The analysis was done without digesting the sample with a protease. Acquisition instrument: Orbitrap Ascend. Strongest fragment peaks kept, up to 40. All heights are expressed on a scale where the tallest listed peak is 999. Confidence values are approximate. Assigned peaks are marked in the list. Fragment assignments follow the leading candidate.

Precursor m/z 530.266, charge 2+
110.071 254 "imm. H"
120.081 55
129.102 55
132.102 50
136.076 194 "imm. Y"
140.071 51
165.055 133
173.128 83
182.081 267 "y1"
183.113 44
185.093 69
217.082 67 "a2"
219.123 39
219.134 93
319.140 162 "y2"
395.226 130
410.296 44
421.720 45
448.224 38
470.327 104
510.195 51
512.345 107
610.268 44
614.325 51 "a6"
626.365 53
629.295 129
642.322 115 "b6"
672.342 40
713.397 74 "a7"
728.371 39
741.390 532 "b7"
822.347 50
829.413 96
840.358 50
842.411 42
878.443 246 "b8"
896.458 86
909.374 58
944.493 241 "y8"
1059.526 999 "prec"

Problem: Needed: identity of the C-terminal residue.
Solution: Tyrosine (Y).

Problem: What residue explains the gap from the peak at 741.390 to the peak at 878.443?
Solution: The observed gap, 137.053, agrees with the residue mass of histidine (H), 137.059.

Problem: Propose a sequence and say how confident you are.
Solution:
1. DERGAIVHY, probability 0.99

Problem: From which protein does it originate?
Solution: Protein O-glucosyltransferase 3 (POGLUT3, Q7Z4H8), residues 188 to 196.

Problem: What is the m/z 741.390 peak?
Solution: The peak at m/z 741.390 comes from b7, that is, the first 7 residues (DERGAIV), charge 1+.